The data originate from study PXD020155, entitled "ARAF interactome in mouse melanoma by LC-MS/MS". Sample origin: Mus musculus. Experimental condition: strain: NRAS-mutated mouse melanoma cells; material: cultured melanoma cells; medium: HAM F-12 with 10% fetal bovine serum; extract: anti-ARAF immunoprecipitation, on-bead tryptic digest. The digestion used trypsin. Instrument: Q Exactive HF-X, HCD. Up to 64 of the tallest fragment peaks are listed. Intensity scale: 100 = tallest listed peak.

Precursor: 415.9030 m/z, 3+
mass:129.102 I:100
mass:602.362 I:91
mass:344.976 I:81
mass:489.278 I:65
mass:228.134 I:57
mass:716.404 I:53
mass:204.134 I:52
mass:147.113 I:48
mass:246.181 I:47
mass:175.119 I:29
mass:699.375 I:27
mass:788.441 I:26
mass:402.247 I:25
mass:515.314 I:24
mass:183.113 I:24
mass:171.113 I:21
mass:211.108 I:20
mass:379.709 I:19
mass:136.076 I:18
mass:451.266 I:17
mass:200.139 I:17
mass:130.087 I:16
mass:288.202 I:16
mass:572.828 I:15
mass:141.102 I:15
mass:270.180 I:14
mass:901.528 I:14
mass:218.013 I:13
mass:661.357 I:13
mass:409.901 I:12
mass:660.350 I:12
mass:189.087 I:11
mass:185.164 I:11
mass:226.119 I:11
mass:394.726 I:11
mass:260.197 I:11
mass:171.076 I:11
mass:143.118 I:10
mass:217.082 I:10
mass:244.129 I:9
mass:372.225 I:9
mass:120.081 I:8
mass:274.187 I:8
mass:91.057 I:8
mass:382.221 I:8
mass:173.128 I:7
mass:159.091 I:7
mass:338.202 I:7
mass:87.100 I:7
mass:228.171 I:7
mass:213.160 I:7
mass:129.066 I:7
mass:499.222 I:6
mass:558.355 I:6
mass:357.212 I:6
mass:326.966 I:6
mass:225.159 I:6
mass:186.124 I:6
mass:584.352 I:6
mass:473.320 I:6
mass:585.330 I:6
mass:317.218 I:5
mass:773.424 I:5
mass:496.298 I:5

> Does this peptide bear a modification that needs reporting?
No modifications to list.

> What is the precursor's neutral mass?
Using (m/z − 1.00728) × 3, the mass is 1244.687 Da.

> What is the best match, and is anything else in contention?
TDKLWERLGK - 99%

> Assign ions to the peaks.
147.11 = y1, 204.13 = y2, 317.22 = y3, 473.32 = y4, 602.36 = y5, 788.44 = y6, 394.73 = y6++, 901.53 = y7, 451.27 = y7++, 515.31 = y8++, 572.83 = y9++, 382.22 = y9+++, 217.08 = b2, 129.10 = y1-H2O, 130.09 = y1-NH3, 186.12 = y2-H2O, 584.35 = y5-H2O, 585.33 = y5-NH3, 189.09 = a2, 409.90 = precursor-H2O+++, 357.21 = DKL internal, 159.09 = immonium W